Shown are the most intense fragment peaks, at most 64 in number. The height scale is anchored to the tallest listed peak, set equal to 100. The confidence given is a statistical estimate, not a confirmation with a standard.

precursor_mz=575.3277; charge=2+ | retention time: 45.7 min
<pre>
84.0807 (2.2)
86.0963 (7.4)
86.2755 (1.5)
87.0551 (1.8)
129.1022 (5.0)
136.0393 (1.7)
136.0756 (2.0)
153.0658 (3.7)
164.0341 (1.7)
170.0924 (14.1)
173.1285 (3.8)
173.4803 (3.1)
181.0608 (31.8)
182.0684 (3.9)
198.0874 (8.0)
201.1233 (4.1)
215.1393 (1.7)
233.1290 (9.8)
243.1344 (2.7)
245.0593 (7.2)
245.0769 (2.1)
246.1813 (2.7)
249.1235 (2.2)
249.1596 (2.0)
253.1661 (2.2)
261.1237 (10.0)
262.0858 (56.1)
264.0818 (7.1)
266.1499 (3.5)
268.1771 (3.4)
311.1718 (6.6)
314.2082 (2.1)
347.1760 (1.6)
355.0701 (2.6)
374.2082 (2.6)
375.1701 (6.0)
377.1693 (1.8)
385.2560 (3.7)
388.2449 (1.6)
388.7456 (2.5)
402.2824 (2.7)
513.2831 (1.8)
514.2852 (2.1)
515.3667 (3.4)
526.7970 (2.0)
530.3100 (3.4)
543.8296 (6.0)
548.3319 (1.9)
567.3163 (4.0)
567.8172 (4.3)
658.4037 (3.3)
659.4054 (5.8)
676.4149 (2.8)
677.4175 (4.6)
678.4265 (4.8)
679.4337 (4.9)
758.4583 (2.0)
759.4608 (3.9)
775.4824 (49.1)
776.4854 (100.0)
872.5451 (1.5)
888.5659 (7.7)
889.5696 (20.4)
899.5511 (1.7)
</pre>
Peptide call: NM[Oxidation]IPYLRKV (prob. 0.99)
Mods: oxidation on M2
Elemental formula: C52H88N14O13S
Calculated mass: 1148.6376 Da
Bonds covered: 6 of 8
Protein's organism: Homo sapiens
Order not shown by the fragments: N1-M2, K8-V9
Peak labels: b2 = 262.0858; y6 = 775.4824; b2-CH4SO = 198.0874; y7 = 888.5659; immonium L/I = 86.0963; b2-NH3 = 245.0593; b3-CH4SO = 311.1718; b3 = 375.1701; y5 = 678.4265; y3-NH3 = 385.2560; int(PYLR) = 530.3100; y4 = 515.3667; int(PYLRK) = 658.4037; y2 = 246.1813; y3 = 402.2824; int(IPY) = 374.2082; immonium K-NH3 = 84.0807; immonium Y = 136.0756; y6-NH3 = 758.4583; a1 = 87.0551; y6 2+ = 388.2449; a3 = 347.1760

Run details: Sample source (organism): Homo sapiens. Sample details: run type: fraction series; strain: SK-N-MC expressing HLA-A*02:01; material: cells; health: Ewing sarcoma; treatment: interferon gamma; dose: 100 IU/mL; time: 24 h; extract: HLA class I peptides (bb7.2 immunoprecipitation); fraction: 2. Take into account that no protease digestion was applied to these peptides. The peptide ions were fragmented by HCD; the mass spectrometer was Orbitrap Fusion.